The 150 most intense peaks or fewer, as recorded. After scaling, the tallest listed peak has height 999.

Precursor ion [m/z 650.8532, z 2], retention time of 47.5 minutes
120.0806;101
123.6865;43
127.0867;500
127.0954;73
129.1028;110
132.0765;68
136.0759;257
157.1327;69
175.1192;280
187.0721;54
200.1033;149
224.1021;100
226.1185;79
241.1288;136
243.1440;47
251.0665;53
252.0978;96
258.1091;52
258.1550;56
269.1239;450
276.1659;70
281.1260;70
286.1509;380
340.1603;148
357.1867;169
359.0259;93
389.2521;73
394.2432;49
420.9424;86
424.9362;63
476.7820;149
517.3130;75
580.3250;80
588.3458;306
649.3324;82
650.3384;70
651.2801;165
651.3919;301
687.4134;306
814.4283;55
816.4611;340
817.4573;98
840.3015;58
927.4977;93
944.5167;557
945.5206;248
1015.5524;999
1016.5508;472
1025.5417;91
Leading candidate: NK[+43.0058]AQEVAQLTR (80%); alternatively [+43.0058]-NKAQEVAQLTR (10%)
The site of the modification is ambiguous.
From protein: TKL/MLK/TAK1 protein kinase (PTSG_07786, F2UGB7); Location: 697-707
Assignments, assuming the first: 175.1192 = y1, 200.1033 = int(AQ), 243.1440 = int(K[+43.0058]A), 258.1091 = int(QE), 258.1550 = a2, 269.1239 = b2-17, 276.1659 = y2, 286.1509 = b2, 340.1603 = b3-17, 357.1867 = b3, 389.2521 = y3, 517.3130 = y4, 588.3458 = y5, 687.4134 = y6, 816.4611 = y7, 817.4573 = y7+i, 927.4977 = y8-17, 944.5167 = y8, 945.5206 = y8+i, 1015.5524 = y9, 1016.5508 = y9+i, 1025.5417 = b9

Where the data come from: The protease used was trypsin.